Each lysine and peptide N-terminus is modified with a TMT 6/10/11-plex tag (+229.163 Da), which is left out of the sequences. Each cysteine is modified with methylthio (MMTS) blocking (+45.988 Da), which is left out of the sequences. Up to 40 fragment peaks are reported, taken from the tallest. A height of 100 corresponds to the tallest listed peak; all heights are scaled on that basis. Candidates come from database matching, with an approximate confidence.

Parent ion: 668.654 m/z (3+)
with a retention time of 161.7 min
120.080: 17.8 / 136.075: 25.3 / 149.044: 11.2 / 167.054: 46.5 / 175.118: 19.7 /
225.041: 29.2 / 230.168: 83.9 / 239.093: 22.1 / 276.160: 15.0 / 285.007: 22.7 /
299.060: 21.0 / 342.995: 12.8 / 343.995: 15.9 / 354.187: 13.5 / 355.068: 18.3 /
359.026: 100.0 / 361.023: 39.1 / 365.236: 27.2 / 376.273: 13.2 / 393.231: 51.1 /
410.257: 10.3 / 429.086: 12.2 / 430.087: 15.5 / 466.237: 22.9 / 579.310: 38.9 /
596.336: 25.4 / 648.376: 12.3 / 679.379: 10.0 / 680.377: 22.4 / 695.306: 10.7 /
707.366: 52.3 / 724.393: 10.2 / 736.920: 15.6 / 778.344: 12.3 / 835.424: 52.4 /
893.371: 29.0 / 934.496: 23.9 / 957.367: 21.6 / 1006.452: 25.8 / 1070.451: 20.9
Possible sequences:
#1 YWQQVIDM(+15.99)NDYQR - near certain
Molecular formula: C86[13C]4H131N22[15N]O27S
Monoisotopic mass: 2002.9410 Da
Share of listed intensity explained: 49%
Backbone bonds with an ion: 9 of 12
Measured neutral mass: 2002.940 Da
Stretches of unproven order: D7-M8, N9-D10, Y11-Q12
Fragment matches:
136.075: imm(Y)
175.118: y1
230.168: cleaved tag
365.236: a1
393.231: b1
466.237: y3
579.310: b2
695.306: y5
707.366: b3
778.344: y6-CH4SO
835.424: b4
893.371: y7-CH4SO
934.496: b5
957.367: y7
1006.452: y8-CH4SO
1070.451: y8

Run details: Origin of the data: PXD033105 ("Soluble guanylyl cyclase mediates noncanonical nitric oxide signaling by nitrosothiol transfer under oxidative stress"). Species listed for the study: Mus musculus and Rattus norvegicus. Digested with trypsin. Measurements were performed with Q Exactive HF as the instrument.